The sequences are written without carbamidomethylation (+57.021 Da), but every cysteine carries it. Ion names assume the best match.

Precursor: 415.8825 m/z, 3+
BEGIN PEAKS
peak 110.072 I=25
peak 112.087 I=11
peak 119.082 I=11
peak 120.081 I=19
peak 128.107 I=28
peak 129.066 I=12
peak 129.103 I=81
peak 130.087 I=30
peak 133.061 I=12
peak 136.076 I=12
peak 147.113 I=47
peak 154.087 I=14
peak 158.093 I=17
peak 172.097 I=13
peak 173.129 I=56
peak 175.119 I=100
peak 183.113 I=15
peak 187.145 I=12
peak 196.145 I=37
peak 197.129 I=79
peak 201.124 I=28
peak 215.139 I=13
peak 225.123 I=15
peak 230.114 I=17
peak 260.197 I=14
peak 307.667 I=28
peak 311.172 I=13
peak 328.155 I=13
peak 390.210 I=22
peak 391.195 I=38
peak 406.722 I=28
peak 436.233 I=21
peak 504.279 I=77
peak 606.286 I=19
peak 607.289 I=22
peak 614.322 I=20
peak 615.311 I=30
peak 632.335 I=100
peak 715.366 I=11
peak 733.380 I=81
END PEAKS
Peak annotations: y1-H2O+ 129.103, y1-NH3+ 130.087, y1+ 147.113, a2+ 215.139, b2-H2O+ 225.123, y2+ 260.197, b5++ 307.667, y7-NH3++ 436.233, b5+ 614.322, y5-NH3+ 615.311, y5+ 632.335
Matches: {"ELDQKEENIK": "90%"}
Mods: none; Theoretical neutral mass: 1244.6248 Da; Share of listed intensity explained: 32%; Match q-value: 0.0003; Protein match: Dystonin (DST, Q03001); Residues: 747-756; Taxon: Homo sapiens

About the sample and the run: This sample is of Homo sapiens origin. Conditions of this sample: material: integrin adhesion complexes from keratinocytes; time: 72 h culture; extract: DTBP-crosslinked integrin adhesion complex isolation, in-gel trypsin digestion. Protease: trypsin. The instrument used was Q Exactive HF.